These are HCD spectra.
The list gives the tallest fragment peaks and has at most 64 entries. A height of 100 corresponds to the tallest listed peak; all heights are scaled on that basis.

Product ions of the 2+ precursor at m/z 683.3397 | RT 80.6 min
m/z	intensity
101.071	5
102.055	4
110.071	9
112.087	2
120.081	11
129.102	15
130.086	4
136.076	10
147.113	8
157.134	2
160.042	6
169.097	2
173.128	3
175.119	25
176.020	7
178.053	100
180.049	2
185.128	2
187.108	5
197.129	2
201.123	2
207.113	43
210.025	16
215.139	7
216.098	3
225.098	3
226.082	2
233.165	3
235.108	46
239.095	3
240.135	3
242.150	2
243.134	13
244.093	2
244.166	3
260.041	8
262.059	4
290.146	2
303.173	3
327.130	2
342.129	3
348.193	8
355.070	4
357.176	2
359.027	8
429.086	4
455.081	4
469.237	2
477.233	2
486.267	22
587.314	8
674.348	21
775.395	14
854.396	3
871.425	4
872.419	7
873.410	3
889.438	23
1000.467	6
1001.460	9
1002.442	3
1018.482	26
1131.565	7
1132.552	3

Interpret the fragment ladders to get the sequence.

The precursor sits at m/z 683.3397 with charge 2+, so the neutral mass is 1364.665 Da.

Starting from water plus a proton (19.018), the y series reads from the C-terminus:
y1 175.119: +156.101 = R
y2 290.146: +115.027 = D
y4 486.267: +196.121 = a gap (could be P + V, in either order)
y5 587.314: +101.047 = T
y6 674.348: +87.034 = S
y7 775.395: +101.047 = T
y8 889.438: +114.043 = N
y9 1018.482: +129.044 = E
y10 1131.565: +113.083 = L/I
What remains between the final y ion and the whole peptide (MH+)? 234.11 = a gap (could be A + Y, or F + S, or H + P, in either order)

b ladder as read from the N-terminus, with a proton (1.007) as the base:
b2 235.108: +234.101 = a gap (could be A + Y, or F + S, or H + P, in either order)
b3 348.193: +113.085 = L/I
b4 477.233: +129.040 = E

From these steps alone: [gap 234.101]LENTST[gap 196.121]DR. L is written for L/I.

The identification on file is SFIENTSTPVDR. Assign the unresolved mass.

SF weighs 234.100, for the gap of 234.101.
PV weighs 196.121, for the gap of 196.121.
The peptide's calculated mass is 1364.657 Da.

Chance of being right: 99%
Assigned peaks: immonium E at 102.055, immonium R-17 at 112.087, immonium F at 120.081, y(1) at 175.119, internal-PV at 197.129, a(2) at 207.113, internal-IE-28 at 215.139, internal-NT at 216.098, internal-EN-18 at 226.082, b(2) at 235.108, internal-IE at 243.134, internal-EN at 244.093, y(2) at 290.146, b(3) at 348.193, internal-IEN at 357.176, y(4)-17 at 469.237, b(4) at 477.233, y(4) at 486.267, y(5) at 587.314, y(6) at 674.348, y(7) at 775.395, y(8)-18 at 871.425, y(8)-17 at 872.419, y(8) at 889.438, y(9)-18 at 1000.467, y(9)-17 at 1001.460, y(9) at 1018.482, y(10) at 1131.565